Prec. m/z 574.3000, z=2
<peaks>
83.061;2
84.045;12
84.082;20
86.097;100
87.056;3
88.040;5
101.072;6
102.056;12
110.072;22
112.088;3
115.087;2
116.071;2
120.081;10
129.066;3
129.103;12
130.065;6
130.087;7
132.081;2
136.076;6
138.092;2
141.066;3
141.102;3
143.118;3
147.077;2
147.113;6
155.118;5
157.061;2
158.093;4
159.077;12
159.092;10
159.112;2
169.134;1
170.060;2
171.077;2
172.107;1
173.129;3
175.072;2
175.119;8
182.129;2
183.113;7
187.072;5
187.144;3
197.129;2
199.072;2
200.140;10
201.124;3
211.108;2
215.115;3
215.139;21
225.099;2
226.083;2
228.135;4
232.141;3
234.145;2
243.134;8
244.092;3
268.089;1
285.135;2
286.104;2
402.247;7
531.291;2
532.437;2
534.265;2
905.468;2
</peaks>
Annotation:
y1 +R	175.119
y2 +G	232.141
y4 +GL	402.247
y5 +Q[Deamidated]	531.291
y9	905.468
b2 +IE	243.134
y1-NH3	158.093
y2-NH3	215.115
a2	215.139
int. GLG	228.135
imm(E-H2O)	84.045
imm(L/I)	86.097
imm(E)	102.056
imm(R-NH3)	112.088
Candidate sequences: {"IESSSLQ[Deamidated]GLGR": "95%"}
PTMs: deamidation on Q7
Formula: C47H82N14O19
Calculated monoisotopic mass: 1146.5881 Da
Error: -2.3 ppm
Share of listed intensity explained: 46%
Protein match: Pro-epidermal growth factor (EGF, P01133)
Location: 623-633
Protein's organism: Homo sapiens
Neutral mass: 1146.585 Da
Order taken from the database: I1-E2, S3-L6, G8-L9

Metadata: The sample was obtained from Homo sapiens. Conditions of this sample: material: urinary exosomes. Digestion protease: trypsin. Fragmentation type: HCD.